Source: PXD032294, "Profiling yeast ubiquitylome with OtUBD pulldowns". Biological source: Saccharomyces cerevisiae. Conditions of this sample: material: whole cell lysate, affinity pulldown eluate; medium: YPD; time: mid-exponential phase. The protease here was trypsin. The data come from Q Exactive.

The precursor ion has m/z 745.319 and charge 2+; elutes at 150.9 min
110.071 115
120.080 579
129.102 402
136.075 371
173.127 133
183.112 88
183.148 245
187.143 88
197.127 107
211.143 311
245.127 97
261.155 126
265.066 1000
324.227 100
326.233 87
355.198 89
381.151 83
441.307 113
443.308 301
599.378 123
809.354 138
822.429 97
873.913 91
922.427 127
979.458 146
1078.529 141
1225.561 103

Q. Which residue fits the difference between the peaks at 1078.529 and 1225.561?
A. The gap equals 147.032 and corresponds to methionine (M) with oxidation, which has a residue mass of 147.035.

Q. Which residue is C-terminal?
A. Cysteine, symbol C.

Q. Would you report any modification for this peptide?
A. Yes. To be listed: oxidation on M11 and methylthio (MMTS) blocking on C13.

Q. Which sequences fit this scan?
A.
- GEGHWEILGVM(+15.99)PC(+45.99) (99%)

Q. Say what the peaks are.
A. 110.071 imm. H, 265.066 y2, 381.151 b4, 809.354 b7, 979.458 b9, 1078.529 b10, 1225.561 b11